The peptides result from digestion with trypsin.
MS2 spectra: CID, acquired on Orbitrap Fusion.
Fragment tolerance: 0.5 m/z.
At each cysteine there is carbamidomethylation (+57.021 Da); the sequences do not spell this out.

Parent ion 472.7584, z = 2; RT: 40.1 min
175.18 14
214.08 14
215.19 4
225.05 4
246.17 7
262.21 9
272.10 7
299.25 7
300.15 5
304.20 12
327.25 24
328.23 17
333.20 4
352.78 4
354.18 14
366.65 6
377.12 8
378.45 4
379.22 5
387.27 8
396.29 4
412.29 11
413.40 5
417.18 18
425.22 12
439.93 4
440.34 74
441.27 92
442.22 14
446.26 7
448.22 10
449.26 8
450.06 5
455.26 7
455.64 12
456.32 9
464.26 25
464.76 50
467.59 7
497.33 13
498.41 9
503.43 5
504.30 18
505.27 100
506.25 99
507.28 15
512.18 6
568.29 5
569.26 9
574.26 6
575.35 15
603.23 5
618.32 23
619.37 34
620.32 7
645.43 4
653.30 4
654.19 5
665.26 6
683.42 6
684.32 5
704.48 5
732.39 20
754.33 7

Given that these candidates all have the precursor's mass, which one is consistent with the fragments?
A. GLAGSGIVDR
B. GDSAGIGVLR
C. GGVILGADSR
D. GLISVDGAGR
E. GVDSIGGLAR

Candidate C. Matched b and y ions by option: 3 for A, 2 for B, 13 for C, 3 for D and 3 for E.

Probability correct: 99%
Fragment matches:
  175.18 y1
  214.08 b3
  262.21 y2
  299.25 a4
  327.25 b4
  377.12 y3
  412.29 a5
  440.34 b5
  448.22 y4
  497.33 b6
  505.27 y5
  568.29 b7
  618.32 y6
  683.42 b8